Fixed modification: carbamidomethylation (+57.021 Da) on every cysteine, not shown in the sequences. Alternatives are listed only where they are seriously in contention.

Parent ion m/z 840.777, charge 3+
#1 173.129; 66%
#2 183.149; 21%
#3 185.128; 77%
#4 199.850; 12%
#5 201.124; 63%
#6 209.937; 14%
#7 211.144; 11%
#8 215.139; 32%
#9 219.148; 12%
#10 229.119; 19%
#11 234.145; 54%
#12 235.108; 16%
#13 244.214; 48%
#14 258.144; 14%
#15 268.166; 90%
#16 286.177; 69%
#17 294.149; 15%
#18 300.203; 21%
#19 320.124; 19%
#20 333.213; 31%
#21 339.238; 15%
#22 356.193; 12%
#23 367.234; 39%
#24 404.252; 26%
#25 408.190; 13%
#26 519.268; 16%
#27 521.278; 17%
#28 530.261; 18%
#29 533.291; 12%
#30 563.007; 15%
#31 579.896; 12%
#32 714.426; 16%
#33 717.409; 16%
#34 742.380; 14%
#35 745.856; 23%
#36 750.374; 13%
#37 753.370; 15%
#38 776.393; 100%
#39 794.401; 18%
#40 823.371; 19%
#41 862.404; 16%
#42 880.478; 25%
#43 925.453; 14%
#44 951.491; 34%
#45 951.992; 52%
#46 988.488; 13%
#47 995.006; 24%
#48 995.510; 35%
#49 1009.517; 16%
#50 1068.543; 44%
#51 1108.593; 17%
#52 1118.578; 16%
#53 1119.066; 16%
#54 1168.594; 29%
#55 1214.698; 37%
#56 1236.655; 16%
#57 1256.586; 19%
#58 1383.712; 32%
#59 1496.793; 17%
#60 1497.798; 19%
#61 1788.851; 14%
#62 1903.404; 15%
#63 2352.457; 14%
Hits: {"AITVFSPNGHLFQVEYALEAVSK": 0.99}
Modified residues: none | Formula: C117H178N28O34 | Explained intensity: 60%
Matched peaks: 173.129 is internal-TV-CO, 185.128 is b2, 201.124 is internal-TV, 215.139 is internal-IT, 229.119 is internal-VE, 234.145 is y2, 235.108 is internal-FS, 258.144 is y5-H2O 2+, 268.166 is b3-H2O, 286.177 is b3, 333.213 is y3, 367.234 is b4-H2O, 404.252 is y4, 519.268 is internal-PNGHL, 533.291 is y5, 717.409 is y7, 880.478 is y8, 951.491 is y17 2+, 951.992 is y17 2+ 13C, 995.006 is y18 2+, 995.510 is y18 2+ 13C, 1009.517 is y9, 1068.543 is y19 2+, 1108.593 is y10, 1168.594 is y21 2+, 1236.655 is y11, 1383.712 is y12, 1496.793 is y13, 1497.798 is y13 13C

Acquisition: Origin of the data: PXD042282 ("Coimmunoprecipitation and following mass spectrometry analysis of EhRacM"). Species: Entamoeba histolytica HM-1:IMSS. Recorded for this sample: strain: HM-1:IMSS; material: trophozoites; genotype: HA-EhRacM overexpression; treatment: DSP crosslinking; medium: BIS medium; extract: anti-HA co-immunoprecipitation eluate. Peptides were produced with trypsin as the protease. Run on Orbitrap Fusion Lumos.